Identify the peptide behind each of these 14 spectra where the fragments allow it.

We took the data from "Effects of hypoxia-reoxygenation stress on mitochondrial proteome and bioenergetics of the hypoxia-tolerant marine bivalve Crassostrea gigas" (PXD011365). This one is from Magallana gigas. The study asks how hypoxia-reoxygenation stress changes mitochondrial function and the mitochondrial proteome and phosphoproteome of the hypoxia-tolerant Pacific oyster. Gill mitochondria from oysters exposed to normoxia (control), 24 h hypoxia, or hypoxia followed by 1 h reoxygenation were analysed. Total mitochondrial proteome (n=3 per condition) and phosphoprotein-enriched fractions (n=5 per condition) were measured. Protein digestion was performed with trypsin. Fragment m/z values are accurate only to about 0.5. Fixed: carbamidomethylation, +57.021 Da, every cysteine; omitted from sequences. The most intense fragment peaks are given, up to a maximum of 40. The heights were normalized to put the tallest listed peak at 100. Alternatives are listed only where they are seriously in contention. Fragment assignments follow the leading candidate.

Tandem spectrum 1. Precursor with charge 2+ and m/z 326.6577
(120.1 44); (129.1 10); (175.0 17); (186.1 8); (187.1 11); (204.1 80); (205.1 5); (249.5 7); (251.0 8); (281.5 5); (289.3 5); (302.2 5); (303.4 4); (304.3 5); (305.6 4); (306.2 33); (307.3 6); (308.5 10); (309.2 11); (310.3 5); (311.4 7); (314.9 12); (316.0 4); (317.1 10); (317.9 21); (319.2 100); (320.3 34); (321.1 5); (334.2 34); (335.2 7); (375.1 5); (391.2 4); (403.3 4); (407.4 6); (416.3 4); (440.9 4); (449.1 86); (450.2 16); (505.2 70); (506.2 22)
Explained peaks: no assignments
Suggested sequence: none found
Measured neutral mass: 651.301 Da

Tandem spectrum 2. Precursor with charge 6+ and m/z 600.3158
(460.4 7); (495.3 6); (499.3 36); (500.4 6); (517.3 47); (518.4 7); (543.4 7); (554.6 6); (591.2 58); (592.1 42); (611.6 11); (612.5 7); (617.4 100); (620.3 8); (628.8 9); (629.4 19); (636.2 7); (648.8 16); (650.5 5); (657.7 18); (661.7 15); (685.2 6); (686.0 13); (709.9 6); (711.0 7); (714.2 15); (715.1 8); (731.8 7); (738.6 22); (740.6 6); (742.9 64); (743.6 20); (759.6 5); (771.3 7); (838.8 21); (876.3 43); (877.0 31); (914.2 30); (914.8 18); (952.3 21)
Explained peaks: no assignments
Suggested sequence: unknown
Measured neutral mass: 3595.851 Da

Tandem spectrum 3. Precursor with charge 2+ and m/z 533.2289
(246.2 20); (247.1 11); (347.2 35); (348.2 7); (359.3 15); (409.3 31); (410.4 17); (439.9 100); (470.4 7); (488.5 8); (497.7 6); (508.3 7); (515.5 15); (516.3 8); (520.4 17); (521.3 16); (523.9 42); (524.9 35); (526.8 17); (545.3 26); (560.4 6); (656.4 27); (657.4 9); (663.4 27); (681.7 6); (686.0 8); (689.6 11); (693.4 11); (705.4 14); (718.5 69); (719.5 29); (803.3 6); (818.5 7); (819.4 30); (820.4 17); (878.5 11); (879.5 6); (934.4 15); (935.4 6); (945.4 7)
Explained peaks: no assignments
Suggested sequence: no peptide assigned
Measured neutral mass: 1064.443 Da

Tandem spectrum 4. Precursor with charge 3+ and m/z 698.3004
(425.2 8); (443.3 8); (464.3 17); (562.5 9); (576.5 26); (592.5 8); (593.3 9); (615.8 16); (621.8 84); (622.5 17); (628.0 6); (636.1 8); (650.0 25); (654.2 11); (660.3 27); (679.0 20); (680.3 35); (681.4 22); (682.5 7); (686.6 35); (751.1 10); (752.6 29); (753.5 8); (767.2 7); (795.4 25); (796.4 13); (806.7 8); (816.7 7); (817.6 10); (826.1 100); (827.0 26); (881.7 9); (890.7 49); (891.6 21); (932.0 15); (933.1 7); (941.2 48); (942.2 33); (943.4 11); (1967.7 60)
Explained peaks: y5 (593.3), y13²⁺ (752.6), y14²⁺ +E (816.7), y16²⁺ +DD (932.0), y16³⁺ (621.8), y17³⁺ +D (660.3), b8 (941.2), b13²⁺ (751.1), y16-H2O³⁺ (615.8), y17-H2O³⁺ (654.2), b4-H2O (443.3), b8 isotope (942.2)
Suggested sequence: DDDDETIHDDSELLTMTK
Posterior probability: 0.80
Measured neutral mass: 2091.879 Da

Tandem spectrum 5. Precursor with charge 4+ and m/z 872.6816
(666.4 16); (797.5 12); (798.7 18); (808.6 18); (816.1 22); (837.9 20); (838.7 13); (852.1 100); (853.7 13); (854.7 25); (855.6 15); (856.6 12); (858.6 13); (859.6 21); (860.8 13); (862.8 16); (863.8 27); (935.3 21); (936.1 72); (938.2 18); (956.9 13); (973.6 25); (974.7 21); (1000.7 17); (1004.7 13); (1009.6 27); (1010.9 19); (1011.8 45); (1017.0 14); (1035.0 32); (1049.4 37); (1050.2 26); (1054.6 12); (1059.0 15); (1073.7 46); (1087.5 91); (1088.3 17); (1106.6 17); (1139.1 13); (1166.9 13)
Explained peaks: no assignments
Suggested sequence: unassigned
Measured neutral mass: 3486.697 Da

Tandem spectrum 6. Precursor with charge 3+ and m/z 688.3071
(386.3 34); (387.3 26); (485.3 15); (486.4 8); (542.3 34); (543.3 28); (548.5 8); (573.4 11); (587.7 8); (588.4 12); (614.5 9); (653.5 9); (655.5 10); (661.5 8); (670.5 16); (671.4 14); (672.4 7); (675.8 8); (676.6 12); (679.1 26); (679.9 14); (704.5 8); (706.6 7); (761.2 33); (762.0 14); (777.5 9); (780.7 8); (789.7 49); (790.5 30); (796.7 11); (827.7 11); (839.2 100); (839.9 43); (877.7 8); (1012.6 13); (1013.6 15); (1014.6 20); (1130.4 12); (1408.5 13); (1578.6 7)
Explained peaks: no assignments
Suggested sequence: unknown
Measured neutral mass: 2061.899 Da

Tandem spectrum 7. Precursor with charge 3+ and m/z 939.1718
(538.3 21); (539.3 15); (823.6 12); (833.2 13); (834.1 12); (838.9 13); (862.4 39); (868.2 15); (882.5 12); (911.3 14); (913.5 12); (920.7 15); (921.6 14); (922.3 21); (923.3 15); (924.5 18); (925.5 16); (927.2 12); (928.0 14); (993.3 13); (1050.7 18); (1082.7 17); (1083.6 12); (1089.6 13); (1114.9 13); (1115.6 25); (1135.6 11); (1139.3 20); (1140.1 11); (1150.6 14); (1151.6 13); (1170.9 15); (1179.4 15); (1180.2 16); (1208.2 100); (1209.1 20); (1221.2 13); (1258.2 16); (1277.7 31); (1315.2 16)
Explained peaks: no assignments
Suggested sequence: not identified
Measured neutral mass: 2814.494 Da

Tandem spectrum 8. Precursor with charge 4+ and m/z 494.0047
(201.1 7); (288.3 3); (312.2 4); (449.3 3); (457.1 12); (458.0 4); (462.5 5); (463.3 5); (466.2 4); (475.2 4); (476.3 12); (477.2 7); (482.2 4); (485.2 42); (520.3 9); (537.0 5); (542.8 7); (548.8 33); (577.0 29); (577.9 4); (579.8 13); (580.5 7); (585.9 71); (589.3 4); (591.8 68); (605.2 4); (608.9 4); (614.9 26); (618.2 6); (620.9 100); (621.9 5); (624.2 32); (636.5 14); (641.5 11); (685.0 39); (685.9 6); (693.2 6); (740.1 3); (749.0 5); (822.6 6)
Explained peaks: no assignments
Suggested sequence: unassigned
Measured neutral mass: 1971.990 Da

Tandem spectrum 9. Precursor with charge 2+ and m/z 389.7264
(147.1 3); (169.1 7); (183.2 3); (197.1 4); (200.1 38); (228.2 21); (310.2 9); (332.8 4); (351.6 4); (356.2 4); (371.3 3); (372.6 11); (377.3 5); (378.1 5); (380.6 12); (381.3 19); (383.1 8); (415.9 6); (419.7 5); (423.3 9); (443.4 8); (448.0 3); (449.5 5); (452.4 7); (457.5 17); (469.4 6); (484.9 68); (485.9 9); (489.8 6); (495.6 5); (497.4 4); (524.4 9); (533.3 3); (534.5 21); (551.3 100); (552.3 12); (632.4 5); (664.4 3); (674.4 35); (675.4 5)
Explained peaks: y1 +K (147.1), y5 (551.3), y6 +I (664.4), y6²⁺ (332.8), b3 +GGI (228.2), b7 (632.4), y5-H2O (533.3), y5-NH3 (534.5), a3 (200.1), precursor-H2O²⁺ (380.6), y5 isotope (552.3)
Suggested sequence: GGILGFSK
Posterior probability: 0.35
Alternative assignments: NLLSGFK (prob. 0.15)
Different peptides fit this precursor.
Measured neutral mass: 777.438 Da

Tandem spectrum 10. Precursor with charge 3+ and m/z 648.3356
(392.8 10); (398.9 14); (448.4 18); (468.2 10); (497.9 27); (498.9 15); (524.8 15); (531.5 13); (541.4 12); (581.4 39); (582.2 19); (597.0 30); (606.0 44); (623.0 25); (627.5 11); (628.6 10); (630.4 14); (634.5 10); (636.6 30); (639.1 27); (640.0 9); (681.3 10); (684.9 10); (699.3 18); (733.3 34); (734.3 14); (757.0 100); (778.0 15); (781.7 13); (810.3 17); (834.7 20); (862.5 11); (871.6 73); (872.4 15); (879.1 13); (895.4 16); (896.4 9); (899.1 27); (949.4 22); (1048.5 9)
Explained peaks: no assignments
Suggested sequence: none found
Measured neutral mass: 1941.985 Da

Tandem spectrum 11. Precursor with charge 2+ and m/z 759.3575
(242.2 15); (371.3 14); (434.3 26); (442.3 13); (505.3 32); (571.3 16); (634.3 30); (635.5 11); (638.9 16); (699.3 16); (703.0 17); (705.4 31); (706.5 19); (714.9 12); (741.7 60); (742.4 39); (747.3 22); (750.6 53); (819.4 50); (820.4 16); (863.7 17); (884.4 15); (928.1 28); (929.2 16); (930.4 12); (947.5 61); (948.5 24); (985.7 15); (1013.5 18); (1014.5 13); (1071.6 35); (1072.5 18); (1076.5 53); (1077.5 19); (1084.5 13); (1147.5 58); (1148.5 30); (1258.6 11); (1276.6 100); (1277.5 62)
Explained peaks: no assignments
Suggested sequence: unknown
Measured neutral mass: 1516.700 Da

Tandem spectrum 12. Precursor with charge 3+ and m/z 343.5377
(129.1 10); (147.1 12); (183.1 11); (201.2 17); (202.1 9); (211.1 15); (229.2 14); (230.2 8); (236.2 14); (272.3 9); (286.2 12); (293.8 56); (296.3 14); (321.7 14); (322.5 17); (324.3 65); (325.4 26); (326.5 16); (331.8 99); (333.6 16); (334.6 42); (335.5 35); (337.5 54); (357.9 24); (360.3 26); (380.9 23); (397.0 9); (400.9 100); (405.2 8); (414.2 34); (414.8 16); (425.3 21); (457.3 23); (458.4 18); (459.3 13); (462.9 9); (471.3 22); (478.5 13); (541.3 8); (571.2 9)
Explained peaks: no assignments
Suggested sequence: unassigned
Measured neutral mass: 1027.591 Da

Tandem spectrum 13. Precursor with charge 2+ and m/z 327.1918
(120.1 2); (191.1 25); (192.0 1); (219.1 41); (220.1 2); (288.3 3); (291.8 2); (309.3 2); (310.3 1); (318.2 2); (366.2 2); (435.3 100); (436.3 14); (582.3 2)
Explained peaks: no assignments
Suggested sequence: unidentified
Measured neutral mass: 652.369 Da

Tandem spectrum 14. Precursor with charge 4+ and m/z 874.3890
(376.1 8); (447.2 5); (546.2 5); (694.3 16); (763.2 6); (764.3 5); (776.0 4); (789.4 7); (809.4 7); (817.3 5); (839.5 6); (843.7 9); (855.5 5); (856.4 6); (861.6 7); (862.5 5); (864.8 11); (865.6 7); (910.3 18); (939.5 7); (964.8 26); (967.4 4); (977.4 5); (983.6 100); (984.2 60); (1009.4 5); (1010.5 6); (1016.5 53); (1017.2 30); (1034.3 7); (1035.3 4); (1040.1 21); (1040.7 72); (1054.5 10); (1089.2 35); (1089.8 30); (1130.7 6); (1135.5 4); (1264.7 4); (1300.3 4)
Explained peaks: no assignments
Suggested sequence: no peptide assigned
Measured neutral mass: 3493.527 Da